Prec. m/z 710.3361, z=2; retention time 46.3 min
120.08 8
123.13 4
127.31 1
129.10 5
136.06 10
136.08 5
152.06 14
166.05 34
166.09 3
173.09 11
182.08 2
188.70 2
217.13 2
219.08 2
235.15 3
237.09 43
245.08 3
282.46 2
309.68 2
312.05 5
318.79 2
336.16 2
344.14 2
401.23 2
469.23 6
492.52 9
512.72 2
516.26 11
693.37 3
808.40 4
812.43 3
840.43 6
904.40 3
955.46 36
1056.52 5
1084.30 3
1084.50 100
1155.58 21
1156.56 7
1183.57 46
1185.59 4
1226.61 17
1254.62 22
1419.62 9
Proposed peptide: FPRDPGGLDEVAM[Oxidation]
Match probability: 99%
Runners-up: none close
Mods: oxidation on M13; Theoretical neutral mass: 1418.6500 Da; Matched intensity: 78%; Backbone bonds with an ion: 7 of 12; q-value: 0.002; Organism: Homo sapiens; Neutral mass: 1418.658 Da; Order not fixed by the main ion series: F1-R3, P5-L8
Ions assigned: [(120.08, "immonium F"), (166.05, "y1"), (173.09, "y2-CH4SO"), (217.13, "a2"), (219.08, "y2-H2O"), (237.09, "y2"), (245.08, "int. DE"), (336.16, "y3"), (401.23, "b3"), (469.23, "b9-H2O^2+"), (516.26, "b4"), (840.43, "b8"), (904.40, "y9"), (955.46, "b9"), (1056.52, "a10"), (1084.50, "b10"), (1155.58, "a11"), (1183.57, "b11"), (1226.61, "a12"), (1254.62, "b12")]

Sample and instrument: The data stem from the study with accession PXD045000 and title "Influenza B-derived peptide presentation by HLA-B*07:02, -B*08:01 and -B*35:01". The sample comes from Homo sapiens. Experimental condition: strain: C1R.B*35:01; material: B-lymphoblastoid cells; genotype: transfected with HLA-B*35:01; treatment: uninfected; extract: HLA class I peptides immunopurified with W6/32 antibody; fraction: pool 2. No enzymatic digestion preceded the measurement of these peptides. The mass spectrometer used for acquisition was Q Exactive.